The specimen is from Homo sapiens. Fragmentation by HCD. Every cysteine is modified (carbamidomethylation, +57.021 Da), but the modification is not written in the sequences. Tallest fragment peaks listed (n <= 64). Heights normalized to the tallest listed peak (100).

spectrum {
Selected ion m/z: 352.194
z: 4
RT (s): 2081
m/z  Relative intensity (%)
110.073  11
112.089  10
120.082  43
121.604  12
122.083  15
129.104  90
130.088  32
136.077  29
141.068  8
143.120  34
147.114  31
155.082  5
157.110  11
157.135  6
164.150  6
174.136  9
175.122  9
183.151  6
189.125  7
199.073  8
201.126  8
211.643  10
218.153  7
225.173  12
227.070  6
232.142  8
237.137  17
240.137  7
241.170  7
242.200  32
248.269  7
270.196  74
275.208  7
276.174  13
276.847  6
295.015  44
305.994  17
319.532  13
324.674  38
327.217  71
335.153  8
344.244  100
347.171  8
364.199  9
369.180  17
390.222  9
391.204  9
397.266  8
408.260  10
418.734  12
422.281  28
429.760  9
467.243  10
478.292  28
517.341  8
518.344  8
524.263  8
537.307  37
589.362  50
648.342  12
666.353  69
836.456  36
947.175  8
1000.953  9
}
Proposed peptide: RLGQN[Deamidated]GIEDFKK
Confidence: 95%
Order taken from the database: R1-L2, Q4-N5
Peak annotations:
* 129.10 = y1-H2O
* 270.20 = b2
* 327.22 = b3
* 666.35 = y5
* 120.08 = immonium F
* 324.67 = y5-H2O++
* 537.31 = y4
* 836.46 = y7
* 242.20 = a2
* 130.09 = y1-NH3
* 147.11 = y1
* 422.28 = y3
* 276.17 = int FK
* 648.34 = y5-H2O
* 418.73 = y7++
* 467.24 = y8-H2O++
* 211.64 = y3++
* 112.09 = immonium R-NH3
* 391.20 = int DFK
* 390.22 = y6++
* 275.21 = y2